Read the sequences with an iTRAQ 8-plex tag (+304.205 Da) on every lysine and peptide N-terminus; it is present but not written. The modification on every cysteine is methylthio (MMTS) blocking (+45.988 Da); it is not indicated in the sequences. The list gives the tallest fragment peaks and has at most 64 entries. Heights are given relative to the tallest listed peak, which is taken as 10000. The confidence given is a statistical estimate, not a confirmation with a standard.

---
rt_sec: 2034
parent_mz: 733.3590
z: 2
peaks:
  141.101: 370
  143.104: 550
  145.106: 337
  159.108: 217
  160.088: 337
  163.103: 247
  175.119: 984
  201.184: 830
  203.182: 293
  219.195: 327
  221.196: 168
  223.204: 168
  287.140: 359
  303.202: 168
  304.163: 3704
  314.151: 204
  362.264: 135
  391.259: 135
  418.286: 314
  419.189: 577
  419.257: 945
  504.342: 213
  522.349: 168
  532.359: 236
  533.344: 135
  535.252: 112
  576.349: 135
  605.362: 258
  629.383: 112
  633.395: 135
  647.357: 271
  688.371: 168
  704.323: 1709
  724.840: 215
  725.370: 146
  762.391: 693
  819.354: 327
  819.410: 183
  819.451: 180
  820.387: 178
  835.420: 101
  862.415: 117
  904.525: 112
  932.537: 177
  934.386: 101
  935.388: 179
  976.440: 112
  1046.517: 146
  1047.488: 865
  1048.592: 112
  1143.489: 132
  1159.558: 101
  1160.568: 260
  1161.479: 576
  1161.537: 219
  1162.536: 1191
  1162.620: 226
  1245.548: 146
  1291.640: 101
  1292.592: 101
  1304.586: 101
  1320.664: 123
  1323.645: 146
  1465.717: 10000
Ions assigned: 175.119 = y1, 287.140 = y2-17, 304.163 = y2, 391.259 = a1, 419.189 = y3, 419.257 = b1, 504.342 = a2, 647.357 = b3, 704.323 = y6, 724.840 = parent-17^2, 762.391 = b4, 819.354 = y7, 819.410 = b5, 934.386 = y8, 1162.536 = b8, 1465.717 = parent
Top candidate: NLDDGIDDER
Assignment confidence: 99%
PTMs: only the fixed ones
Theoretical neutral mass: 1464.6999 Da
Precursor mass error: +2.4 ppm
Matched intensity: 67%
Bond coverage: 8 of 9
Neutral mass: 1464.703 Da

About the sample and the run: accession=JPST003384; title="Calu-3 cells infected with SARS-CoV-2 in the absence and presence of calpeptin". This one is from Homo sapiens. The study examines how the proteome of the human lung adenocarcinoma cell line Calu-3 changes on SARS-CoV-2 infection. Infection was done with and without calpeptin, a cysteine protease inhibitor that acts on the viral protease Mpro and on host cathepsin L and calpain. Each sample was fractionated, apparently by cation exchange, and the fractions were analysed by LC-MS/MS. Experimental condition: strain: Calu-3; material: cells. The protease used was trypsin. Spectrometer: TripleTOF 5600.